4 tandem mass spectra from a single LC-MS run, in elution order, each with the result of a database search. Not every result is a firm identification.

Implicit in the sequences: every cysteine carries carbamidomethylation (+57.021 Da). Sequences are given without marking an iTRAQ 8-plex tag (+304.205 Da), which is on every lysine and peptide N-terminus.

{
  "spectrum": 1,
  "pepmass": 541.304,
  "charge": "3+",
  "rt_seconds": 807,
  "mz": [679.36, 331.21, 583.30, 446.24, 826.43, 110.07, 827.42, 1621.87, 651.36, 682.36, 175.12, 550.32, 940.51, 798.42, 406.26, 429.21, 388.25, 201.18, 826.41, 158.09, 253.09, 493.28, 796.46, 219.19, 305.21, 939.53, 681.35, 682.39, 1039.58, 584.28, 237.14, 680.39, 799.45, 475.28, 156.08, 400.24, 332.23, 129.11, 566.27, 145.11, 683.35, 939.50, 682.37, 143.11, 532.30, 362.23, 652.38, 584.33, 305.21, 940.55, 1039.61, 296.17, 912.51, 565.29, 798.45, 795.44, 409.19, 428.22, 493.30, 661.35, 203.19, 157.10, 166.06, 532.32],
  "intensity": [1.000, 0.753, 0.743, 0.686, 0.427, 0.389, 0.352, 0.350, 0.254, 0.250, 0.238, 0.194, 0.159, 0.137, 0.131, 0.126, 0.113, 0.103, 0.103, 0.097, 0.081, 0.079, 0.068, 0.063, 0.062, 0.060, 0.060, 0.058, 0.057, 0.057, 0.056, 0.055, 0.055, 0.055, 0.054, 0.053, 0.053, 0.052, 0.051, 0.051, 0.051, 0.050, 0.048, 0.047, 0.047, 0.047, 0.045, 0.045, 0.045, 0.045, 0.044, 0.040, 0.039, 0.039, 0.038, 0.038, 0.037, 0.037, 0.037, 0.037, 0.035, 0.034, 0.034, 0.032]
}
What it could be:
1. TSGEFLVHN(deam)GVR at M+1 | 0.90
Share of listed intensity explained: 62%
Cleavages seen: 10 of 11
Peak annotations:
110.07: imm H
158.09: y1-NH3+
175.12: y1+
237.14: int. VH
253.09: int. HN(deam)
305.21: whole tag
331.21: y3+
406.26: b1+
429.21: y4-NH3+
446.24: y4+
475.28: b2-H2O+
493.30: b2+
532.30: b3-H2O+
550.32: b3+
566.27: y5-NH3+
583.30: y5+
661.35: b4-H2O+
679.36: b4+
682.37: y6+
795.44: y7+
826.43: b5+
939.50: b6+
940.51: b6+ isotope

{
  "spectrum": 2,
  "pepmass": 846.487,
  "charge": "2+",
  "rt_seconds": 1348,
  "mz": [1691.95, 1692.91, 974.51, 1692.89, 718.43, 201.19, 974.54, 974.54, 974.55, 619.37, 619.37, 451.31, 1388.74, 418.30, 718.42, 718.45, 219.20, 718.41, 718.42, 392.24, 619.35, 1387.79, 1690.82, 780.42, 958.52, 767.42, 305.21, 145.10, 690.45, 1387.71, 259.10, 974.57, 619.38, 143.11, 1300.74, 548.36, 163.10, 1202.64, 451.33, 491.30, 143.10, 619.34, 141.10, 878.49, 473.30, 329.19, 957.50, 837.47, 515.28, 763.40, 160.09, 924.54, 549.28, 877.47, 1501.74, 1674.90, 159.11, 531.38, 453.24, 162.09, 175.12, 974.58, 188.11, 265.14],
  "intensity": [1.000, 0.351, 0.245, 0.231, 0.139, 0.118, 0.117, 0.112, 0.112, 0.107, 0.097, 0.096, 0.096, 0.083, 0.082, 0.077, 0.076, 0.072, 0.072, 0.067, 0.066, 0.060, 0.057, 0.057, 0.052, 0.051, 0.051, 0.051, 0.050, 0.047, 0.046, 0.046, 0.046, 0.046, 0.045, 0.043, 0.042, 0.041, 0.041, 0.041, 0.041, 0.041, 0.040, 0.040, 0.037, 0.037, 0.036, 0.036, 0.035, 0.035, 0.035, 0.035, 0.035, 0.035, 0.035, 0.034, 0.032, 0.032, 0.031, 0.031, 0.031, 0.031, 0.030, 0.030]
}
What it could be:
1. SVQVPPPPAWPGR | 0.99
Share of listed intensity explained: 40%
Cleavages seen: 8 of 12
Peak annotations:
175.12: y1+
305.21: whole tag
329.19: y3+
392.24: b1+
473.30: b2-H2O+
515.28: y4+
619.37: b3+
690.45: a4+
718.43: b4+
763.40: y7-NH3+
780.42: y7+
837.47: precursor-H2O++
877.47: y8+
957.50: y9-NH3+
974.51: y9+
1300.74: y12+
1691.95: precursor+

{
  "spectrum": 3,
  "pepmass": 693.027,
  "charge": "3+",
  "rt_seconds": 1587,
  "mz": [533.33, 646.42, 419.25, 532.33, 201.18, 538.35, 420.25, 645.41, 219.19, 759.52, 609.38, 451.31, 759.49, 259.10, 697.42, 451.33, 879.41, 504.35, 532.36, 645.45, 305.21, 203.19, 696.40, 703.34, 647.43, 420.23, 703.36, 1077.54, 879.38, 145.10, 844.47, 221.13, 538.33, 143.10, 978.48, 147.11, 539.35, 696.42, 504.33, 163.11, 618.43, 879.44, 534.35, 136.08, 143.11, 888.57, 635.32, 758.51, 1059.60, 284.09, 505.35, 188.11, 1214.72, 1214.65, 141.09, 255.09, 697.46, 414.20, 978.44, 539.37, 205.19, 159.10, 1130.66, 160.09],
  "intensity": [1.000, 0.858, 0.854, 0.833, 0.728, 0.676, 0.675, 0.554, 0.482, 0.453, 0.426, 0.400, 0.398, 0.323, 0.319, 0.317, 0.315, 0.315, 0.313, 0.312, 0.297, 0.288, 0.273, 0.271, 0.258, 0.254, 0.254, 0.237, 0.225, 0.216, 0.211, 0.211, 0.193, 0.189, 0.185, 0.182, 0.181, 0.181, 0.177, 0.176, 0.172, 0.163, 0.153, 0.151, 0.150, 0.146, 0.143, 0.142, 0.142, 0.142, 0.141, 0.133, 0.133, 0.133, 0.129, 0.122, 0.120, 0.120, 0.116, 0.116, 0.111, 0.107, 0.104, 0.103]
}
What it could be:
1. SQDEDVVIALGSNVGNR | 0.30
2. other | 0.70
Peak annotations:
305.21: whole tag
635.32: b3+
703.36: y7+
879.41: b5+
978.48: b6+
1077.54: b7+

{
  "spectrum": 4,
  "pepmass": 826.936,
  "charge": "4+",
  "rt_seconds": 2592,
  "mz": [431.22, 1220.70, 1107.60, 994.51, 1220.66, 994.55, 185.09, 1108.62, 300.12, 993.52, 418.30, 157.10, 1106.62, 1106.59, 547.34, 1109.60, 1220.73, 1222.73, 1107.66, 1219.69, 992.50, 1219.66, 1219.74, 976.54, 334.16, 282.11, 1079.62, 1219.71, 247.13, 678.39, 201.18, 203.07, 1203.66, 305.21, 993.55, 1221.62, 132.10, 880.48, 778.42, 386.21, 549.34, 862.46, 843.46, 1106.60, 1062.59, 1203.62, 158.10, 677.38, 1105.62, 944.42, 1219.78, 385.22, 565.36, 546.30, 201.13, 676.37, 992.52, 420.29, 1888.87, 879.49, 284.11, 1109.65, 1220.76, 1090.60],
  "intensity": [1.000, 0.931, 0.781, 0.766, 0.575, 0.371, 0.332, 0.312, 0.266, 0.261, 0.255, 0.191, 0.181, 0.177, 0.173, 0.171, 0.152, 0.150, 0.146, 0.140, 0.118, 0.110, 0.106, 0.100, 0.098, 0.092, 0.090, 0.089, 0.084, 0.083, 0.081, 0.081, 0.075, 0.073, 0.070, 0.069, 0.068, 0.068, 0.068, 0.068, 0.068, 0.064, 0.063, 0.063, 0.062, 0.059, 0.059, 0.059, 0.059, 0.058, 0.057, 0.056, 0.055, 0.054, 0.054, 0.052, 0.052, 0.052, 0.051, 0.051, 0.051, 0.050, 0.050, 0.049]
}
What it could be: no peptide assigned

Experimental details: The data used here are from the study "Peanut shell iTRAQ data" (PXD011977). Sample source (organism): Arachis hypogaea. Recorded for this sample: run type: fraction series; material: shell; extract: high-pH reversed-phase peptide fraction; itraq channels: mixed treatment conditions. Cleaved with trypsin. Data acquired on TripleTOF 5600.